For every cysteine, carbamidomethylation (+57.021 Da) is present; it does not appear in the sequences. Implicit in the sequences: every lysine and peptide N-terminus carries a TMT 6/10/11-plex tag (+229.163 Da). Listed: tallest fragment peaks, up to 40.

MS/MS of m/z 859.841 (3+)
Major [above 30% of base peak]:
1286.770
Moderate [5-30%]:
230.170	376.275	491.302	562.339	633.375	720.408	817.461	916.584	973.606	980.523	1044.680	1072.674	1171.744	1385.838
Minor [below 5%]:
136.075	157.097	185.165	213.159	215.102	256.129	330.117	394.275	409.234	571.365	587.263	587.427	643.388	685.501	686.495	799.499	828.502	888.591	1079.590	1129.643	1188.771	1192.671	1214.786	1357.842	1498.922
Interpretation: KVTEGVVDVIVYPSAADK
Confidence: firm
Explained intensity: 94% | Cleavages seen: 17 of 17 | From protein: APOBEC1 complementation factor (A1cf, Q5YD48) | Location: 158-175 | Organism: Mus musculus
Assignments: y1 +K 376.275; y2 +D 491.302; y3 +A 562.339; y4 +A 633.375; y5 +S 720.408; y6 +P 817.461; y6++ 409.234; y7 +Y 980.523; y8 +V 1079.590; y9 +I 1192.671; b1 +K 587.427; b2 +V 686.495; b3++ +T 394.275; b4 +E 916.584; b5 +G 973.606; b6 +V 1072.674; b7 +V 1171.744; b8 +D 1286.770; b9 +V 1385.838; b10 +I 1498.922; b11++ +V 799.499; a4 888.591; a6 1044.680; a9 1357.842; int(GV) 157.097; int(VI-CO) 185.165; int(VI) 213.159; int(VD) 215.102; int(PSA) 256.129; imm Y 136.075; intact tag 230.170

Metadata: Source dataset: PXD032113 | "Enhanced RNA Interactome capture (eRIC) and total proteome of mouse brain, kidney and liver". Sampled organism(s): Mus musculus. Experimental condition: strain: C57BL/6J; genotype: wild type. Protein digestion was performed with trypsin. Analysis was carried out on Orbitrap Fusion Lumos.